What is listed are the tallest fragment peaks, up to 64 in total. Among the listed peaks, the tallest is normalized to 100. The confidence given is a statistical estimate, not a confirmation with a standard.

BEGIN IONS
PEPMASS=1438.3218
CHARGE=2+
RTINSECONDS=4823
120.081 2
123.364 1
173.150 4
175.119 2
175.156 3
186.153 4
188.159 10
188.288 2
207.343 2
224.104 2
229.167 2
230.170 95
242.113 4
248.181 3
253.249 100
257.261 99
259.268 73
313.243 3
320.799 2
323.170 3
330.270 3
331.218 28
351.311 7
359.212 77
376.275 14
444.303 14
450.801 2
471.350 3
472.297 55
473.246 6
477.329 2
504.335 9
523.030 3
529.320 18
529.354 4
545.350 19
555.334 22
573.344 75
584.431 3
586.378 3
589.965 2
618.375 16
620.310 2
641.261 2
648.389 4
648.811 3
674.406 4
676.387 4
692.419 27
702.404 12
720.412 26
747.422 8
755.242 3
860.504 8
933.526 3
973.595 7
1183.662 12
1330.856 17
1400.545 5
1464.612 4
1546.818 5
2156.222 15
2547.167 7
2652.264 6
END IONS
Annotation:
m/z 120.08: immonium F
m/z 224.10: int(PGS-H2O)
m/z 230.17: tag ion
m/z 242.11: int(PGS)
m/z 331.22: a1
m/z 359.21: b1
m/z 376.28: y1
m/z 444.30: a2
m/z 471.35: int(K[TMT6plex]L)
m/z 472.30: b2
m/z 504.34: y2
m/z 545.35: a3
m/z 555.33: b3-H2O
m/z 573.34: b3
m/z 584.43: int(K[TMT6plex]LL)
m/z 586.38: int(IDK[TMT6plex])
m/z 618.38: y3
m/z 692.42: a4
m/z 702.40: b4-H2O
m/z 720.41: b4
m/z 747.42: y4
m/z 860.50: y5
m/z 973.60: y6
m/z 1330.86: y7
m/z 2156.22: y15
Call: [TMT6plex]-ELTFPGSVQEIDK[TMT6plex]LLENQK[TMT6plex], probability 99%
Explained intensity: 57%
Cleavages seen: 11 of 18
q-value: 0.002
Protein: Cupin type-1 domain-containing protein (KIW84_056028, A0A9D4X1R0)
Position in protein: 415-433
Precursor neutral mass: 2874.629 Da
Residues whose order the peaks leave open: P5-D12

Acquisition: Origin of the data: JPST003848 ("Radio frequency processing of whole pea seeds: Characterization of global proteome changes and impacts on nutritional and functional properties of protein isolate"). Sample: Lathyrus oleraceus subsp. oleraceus. Experimental condition: material: seed protein isolate. Peptides were produced with trypsin as the protease. The peptides were measured on Q Exactive.